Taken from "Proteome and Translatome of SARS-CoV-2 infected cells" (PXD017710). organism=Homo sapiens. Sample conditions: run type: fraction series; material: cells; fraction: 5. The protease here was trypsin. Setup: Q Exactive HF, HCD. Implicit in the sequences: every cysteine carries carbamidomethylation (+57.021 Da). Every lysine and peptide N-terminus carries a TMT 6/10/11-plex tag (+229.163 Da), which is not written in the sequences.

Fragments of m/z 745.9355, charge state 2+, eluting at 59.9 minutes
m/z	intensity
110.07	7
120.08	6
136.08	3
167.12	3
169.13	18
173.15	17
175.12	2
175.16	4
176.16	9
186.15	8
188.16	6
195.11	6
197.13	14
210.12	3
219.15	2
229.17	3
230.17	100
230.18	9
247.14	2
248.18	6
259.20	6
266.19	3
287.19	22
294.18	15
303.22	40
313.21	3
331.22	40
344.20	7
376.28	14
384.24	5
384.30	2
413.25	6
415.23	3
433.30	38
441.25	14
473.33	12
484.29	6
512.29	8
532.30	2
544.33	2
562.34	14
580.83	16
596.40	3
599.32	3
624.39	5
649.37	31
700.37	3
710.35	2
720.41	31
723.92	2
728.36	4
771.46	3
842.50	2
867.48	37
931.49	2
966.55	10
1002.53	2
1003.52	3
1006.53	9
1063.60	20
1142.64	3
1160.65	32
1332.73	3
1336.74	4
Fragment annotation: y1 +K 376.28; y2 +G 433.30; y3 +E 562.34; y4 +S 649.37; y5 +A 720.41; y6 +F 867.48; y7 +V 966.55; y8 +P 1063.60; y8++ 532.30; y9 +P 1160.65; y9++ 580.83; b1 +T 331.22; b4 +PPV 624.39; b5 +F 771.46; b6 +A 842.50; y3-H2O 544.33; y9-H2O 1142.64; a1 303.22; a4 596.40; internal PP-CO 167.12; internal PV-CO 169.13; internal PP 195.11; internal PV 197.13; internal VF-CO 219.15; internal VF 247.14; internal PPV 294.18; internal PVF 344.20; internal PVFA 415.23; internal PPVF 441.25; internal PPVFA 512.29; internal PPVFAS 599.32; Imm-F 120.08; whole tag 230.17
Best hit: TPPVFASEGK
How sure: 99%
Molecular formula: C63[13C]8H113N13[15N]2O19
Calculated mass: 1489.8546 Da
Precursor mass error: +1.2 ppm
Matched intensity: 75%
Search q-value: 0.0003
Order not shown by the fragments: none